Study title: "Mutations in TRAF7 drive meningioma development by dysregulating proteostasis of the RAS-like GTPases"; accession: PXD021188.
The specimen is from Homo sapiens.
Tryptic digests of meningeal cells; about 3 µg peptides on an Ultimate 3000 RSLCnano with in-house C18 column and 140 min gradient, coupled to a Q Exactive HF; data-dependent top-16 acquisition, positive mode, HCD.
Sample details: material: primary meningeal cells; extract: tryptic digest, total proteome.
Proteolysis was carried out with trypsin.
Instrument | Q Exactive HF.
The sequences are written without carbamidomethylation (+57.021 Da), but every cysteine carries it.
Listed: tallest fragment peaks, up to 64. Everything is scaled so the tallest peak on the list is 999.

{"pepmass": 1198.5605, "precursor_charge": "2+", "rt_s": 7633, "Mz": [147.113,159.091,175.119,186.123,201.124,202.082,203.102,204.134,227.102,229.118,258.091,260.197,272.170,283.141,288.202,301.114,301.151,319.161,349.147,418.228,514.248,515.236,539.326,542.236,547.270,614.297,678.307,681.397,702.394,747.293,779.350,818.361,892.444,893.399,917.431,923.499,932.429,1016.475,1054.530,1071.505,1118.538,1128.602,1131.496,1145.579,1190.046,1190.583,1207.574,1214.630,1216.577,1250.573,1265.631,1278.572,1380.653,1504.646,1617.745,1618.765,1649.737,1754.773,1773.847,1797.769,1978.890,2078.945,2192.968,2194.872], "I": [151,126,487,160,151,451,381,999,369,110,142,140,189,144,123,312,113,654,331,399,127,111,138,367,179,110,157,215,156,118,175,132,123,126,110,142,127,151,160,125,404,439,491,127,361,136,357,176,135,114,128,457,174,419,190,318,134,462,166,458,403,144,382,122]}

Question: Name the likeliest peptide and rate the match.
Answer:
1) GNEMSEVLRDFPELTMEVDGK [confident]

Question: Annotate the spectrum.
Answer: [(147.113, "y1"), (186.123, "y2-H2O"), (201.124, "int EV-CO"), (204.134, "y2"), (227.102, "int PE"), (229.118, "int EV"), (301.114, "b3"), (301.151, "y3-H2O"), (319.161, "y3"), (418.228, "y4"), (547.270, "y5"), (678.307, "y6"), (747.293, "b7"), (779.350, "y7"), (892.444, "y8"), (1016.475, "b9"), (1118.538, "y10"), (1131.496, "b10"), (1190.046, "prec-NH3++"), (1250.573, "a11"), (1278.572, "b11"), (1380.653, "y12"), (1504.646, "b13"), (1617.745, "b14"), (1978.890, "b17"), (2078.945, "y18-NH3"), (2192.968, "b19")]

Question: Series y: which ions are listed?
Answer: y1, y2, y3, y4, y5, y6, y7, y8, y10 and y12.

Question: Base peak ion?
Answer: The signal at m/z 204.134 corresponds to y2, namely the last 2 residues (GK), charge 1+.

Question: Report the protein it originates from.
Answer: V-type proton ATPase catalytic subunit A (ATP6V1A, P38606), residues 281 to 301.